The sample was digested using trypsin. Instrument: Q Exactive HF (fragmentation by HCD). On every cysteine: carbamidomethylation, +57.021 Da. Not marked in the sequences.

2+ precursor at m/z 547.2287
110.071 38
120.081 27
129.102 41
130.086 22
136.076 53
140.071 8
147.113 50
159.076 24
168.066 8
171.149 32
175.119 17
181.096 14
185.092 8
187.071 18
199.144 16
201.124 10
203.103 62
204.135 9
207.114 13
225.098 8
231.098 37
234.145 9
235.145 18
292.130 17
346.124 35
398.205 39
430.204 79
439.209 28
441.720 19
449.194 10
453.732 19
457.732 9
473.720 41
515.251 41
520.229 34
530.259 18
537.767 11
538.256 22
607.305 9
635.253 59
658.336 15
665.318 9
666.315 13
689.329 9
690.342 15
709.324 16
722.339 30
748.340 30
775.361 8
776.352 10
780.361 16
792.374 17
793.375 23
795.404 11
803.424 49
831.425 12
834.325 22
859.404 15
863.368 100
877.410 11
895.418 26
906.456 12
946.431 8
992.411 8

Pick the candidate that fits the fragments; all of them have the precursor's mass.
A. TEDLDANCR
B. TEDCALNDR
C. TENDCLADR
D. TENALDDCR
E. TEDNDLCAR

Option: A; peptide: TEDLDANCR. Matched b and y ions per candidate: 9 for A, 6 for B, 4 for C, 4 for D and 6 for E.

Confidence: very likely, 90%
Peak identities: 175.119 y1+ | 449.194 y3+ | 520.229 y4+ | 635.253 y5+ | 748.340 y6+ | 863.368 y7+ | 992.411 y8+ | 231.098 b2+ | 346.124 b3+ | 203.103 a2+